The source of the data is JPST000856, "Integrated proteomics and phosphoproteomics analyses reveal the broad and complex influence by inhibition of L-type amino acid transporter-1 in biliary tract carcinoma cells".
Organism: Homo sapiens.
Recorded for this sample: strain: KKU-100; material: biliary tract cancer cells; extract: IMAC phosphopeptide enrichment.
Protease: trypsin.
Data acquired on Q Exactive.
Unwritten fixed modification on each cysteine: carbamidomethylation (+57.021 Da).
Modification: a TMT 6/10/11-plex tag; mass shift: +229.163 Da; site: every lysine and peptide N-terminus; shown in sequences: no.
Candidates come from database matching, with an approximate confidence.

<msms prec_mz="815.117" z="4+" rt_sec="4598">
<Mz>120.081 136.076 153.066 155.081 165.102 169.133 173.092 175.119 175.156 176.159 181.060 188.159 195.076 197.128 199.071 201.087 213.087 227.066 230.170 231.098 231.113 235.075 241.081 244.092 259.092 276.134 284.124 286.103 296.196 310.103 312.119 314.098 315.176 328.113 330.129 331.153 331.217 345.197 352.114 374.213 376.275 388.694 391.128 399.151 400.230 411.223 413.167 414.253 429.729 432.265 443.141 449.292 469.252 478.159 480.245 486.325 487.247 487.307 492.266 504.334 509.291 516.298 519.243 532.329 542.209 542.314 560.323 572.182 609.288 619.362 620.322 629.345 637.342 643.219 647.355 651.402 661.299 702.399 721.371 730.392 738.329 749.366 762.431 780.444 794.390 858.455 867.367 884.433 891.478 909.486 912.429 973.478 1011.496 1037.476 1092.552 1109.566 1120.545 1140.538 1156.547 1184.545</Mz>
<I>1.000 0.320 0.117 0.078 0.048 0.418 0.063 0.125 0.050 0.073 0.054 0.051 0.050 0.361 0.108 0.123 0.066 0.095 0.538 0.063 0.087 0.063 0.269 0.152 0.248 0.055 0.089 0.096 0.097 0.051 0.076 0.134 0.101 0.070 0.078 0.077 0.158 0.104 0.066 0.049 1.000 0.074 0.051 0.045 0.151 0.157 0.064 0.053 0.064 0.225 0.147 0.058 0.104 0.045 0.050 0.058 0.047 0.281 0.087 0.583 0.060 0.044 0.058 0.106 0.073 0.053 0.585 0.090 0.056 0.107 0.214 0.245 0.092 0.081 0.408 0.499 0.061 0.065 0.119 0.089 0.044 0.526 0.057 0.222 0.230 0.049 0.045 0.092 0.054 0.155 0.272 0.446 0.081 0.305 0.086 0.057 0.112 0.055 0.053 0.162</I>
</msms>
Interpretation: TTQSM[+15.9949]QDFPVVDS[+79.9663]EEEAEEEFQK (high)
Modified residues: oxidation on M5 and phosphorylation on S13; Chemical formula: C130[13C]8H212N29[15N]2O55PS; Calculated mass: 3256.4412 Da; Cleavages seen: 13 of 22; Measured neutral mass: 3256.439 Da; Order not shown by the fragments: Q6-D7, P9-E16, A17-E18
Explained peaks:
- 120.081: immonium F
- 169.133: int. PV-CO
- 173.092: int. EA-CO
- 197.128: int. PV
- 201.087: int. EA
- 230.170: cleaved tag
- 231.098: int. EE-CO
- 235.075: int. SM[+15.9949]
- 241.081: int. EE-H2O
- 244.092: int. QD
- 259.092: int. EE
- 276.134: int. FQ
- 296.196: int. PVV
- 312.119: int. EEA-H2O
- 330.129: int. EEA
- 331.217: b1
- 376.275: y1
- 391.128: int. M[+15.9949]QD
- 411.223: int. PVVD
- 414.253: b2-H2O
- 432.265: b2
- 478.159: int. SM[+15.9949]QD
- 486.325: y2-H2O
- 487.307: y2-NH3
- 504.334: y2
- 532.329: a3
- 542.314: b3-H2O
- 560.323: b3
- 619.362: a4
- 629.345: b4-H2O
- 647.355: b4
- 651.402: y3
- 730.392: b5-CH4SO
- 762.431: y4-H2O
- 780.444: y4
- 794.390: b5
- 858.455: b6-CH4SO
- 891.478: y5-H2O
- 909.486: y5
- 973.478: b7-CH4SO
- 1037.476: b7
- 1109.566: y7
- 1120.545: b8-CH4SO
- 1156.547: a8
- 1184.545: b8